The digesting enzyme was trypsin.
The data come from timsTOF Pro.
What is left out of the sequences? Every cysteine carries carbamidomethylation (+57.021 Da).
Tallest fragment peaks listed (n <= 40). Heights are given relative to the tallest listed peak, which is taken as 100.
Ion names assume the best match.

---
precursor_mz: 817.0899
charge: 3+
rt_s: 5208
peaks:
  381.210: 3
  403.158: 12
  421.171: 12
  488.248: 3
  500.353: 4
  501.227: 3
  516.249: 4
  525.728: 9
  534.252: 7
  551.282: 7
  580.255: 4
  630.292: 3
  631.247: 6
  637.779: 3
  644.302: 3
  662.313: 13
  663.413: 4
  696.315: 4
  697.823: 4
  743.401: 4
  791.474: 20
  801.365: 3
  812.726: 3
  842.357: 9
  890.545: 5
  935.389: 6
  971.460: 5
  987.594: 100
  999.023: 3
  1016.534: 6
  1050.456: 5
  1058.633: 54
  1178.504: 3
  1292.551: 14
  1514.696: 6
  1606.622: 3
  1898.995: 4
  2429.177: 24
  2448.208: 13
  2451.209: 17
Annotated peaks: 500.353 -> y4, 663.413 -> y5, 791.474 -> y6, 890.545 -> y7, 987.594 -> y8, 1058.633 -> y9, 421.171 -> b3, 534.252 -> b4, 662.313 -> b5, 1050.456 -> b8, 1178.504 -> b9, 1292.551 -> b10, 1898.995 -> y16-NH3, 403.158 -> b3-H2O, 516.249 -> b4-H2O, 644.302 -> b5-H2O, 488.248 -> internal PVQY
Suggested sequence: EYQLQCEVQNVAPVQYLVLR
Posterior probability: 99%
Theoretical neutral mass: 2448.2471 Da
Error: +0.3 ppm
Bond coverage: 12 of 19
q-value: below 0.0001